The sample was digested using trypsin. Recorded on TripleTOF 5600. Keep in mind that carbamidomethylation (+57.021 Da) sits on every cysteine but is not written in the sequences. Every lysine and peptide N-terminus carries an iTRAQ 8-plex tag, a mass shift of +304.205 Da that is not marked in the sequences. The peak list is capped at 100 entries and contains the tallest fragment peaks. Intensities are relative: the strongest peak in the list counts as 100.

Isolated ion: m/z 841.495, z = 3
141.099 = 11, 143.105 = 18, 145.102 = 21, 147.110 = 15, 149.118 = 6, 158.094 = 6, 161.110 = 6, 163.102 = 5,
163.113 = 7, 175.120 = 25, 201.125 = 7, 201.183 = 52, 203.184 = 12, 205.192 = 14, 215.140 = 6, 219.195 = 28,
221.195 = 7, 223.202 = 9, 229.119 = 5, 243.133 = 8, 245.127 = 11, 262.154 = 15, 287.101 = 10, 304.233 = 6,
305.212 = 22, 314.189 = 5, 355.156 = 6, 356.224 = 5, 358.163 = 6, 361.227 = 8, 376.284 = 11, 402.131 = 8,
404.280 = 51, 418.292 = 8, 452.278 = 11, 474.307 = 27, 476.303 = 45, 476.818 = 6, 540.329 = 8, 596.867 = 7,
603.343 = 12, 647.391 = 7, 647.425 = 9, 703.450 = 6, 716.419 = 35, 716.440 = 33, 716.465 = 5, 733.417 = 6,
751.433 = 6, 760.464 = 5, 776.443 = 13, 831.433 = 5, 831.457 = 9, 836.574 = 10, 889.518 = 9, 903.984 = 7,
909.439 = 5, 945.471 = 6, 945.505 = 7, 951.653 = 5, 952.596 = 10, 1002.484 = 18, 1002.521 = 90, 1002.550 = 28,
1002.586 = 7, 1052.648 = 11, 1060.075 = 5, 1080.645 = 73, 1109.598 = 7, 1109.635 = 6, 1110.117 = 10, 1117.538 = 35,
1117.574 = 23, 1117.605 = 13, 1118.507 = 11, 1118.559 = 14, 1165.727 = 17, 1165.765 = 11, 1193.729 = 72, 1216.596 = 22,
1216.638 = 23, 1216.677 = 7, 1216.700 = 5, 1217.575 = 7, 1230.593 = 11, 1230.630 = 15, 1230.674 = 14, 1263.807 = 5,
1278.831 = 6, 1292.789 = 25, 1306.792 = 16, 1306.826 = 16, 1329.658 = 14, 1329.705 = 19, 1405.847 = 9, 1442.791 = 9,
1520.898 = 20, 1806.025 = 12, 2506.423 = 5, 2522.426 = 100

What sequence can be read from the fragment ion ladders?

The neutral mass of the precursor (m/z 841.495, 3+) is 2521.463 Da.

y-ion series, C-terminus onward, starting at 19.018 (water plus a proton):
y1 175.120: +156.102 = R
y2 262.154: +87.034 = S
y4 474.307: +212.153 = a gap consistent with L/I + V
y5 603.343: +129.036 = E
y6 716.440: +113.097 = L/I
y7 831.457: +115.017 = D
y8 945.505: +114.048 = N
y9 1002.521: +57.016 = G
y10 1117.538: +115.017 = D
y11 1230.630: +113.092 = L/I
y12 1329.705: +99.075 = V
y13 1442.791: +113.086 = L/I
How far from the last y ion to MH+? 1079.68 = an unresolved gap

We read the b series from the N-terminus, starting from a proton (1.007):
b1 404.280: +403.273 = V with the terminal +304.21
b2 836.574: +432.294 = K(+304.21)
b4 1080.645: +244.071 = a gap consistent with D + E, or M(+15.99) + P
b5 1193.729: +113.084 = L/I
b6 1292.789: +99.060 = V
b8 1520.898: +228.109 = a gap consistent with D + L/I, or E + V, or M + P

Reading, N- to C-terminus: VK{244.071}LVLDGNDLE{212.153}SR (unresolved stretches are given as masses). I and L are not distinguished.

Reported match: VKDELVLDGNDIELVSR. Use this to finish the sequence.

DE weighs 244.070, for the gap of 244.071.
LV weighs 212.152, for the gap of 212.153.
Whole peptide: calculated 2521.421 Da, measured 2521.463.

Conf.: 0.99
Fragment annotation: 175.120: y1; 262.154: y2; 474.307: y4; 603.343: y5; 716.440: y6; 831.457: y7; 945.505: y8; 1002.521: y9; 1117.538: y10; 1230.630: y11; 1329.705: y12; 1442.791: y13; 1060.075: y16²⁺; 404.280: b1; 836.574: b2; 476.303: b3²⁺; 1080.645: b4; 1193.729: b5; 1292.789: b6; 703.450: b7²⁺; 1520.898: b8; 158.094: y1-NH3; 245.127: y2-NH3; 376.284: a1; 1052.648: a4; 2522.426: p; 215.140: EL-CO internal; 229.119: LD internal; 243.133: EL internal; 287.101: DGN internal; 358.163: DEL internal; 305.212: intact tag